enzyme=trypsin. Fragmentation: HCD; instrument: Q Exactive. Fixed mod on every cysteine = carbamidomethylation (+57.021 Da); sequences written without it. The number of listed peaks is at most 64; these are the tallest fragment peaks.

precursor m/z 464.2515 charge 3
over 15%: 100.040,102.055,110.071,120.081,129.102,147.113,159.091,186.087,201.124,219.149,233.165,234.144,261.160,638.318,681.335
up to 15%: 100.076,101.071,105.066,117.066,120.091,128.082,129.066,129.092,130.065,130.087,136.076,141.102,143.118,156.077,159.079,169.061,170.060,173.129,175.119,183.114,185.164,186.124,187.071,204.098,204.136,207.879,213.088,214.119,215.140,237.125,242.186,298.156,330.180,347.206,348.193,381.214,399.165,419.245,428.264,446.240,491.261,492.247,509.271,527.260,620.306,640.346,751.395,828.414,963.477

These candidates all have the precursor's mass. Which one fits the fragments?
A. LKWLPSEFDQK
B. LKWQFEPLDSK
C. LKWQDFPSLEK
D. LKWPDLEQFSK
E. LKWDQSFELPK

D

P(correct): 0.99
Assignments: 147.113 [y1]; 234.144 [y2]; 381.214 [y3]; 509.271 [y4]; 638.318 [y5]; 751.395 [y6]; 963.477 [y8]; 242.186 [b2]; 428.264 [b3]; 640.346 [b5]; 129.102 [y1-H2O]; 130.087 [y1-NH3]; 491.261 [y4-H2O]; 492.247 [y4-NH3]; 620.306 [y5-H2O]; 399.165 [int WPD]; 527.260 [int KWPD]; 101.071 [imm. Q]; 102.055 [imm. E]; 120.081 [imm. F]; 159.091 [imm. W]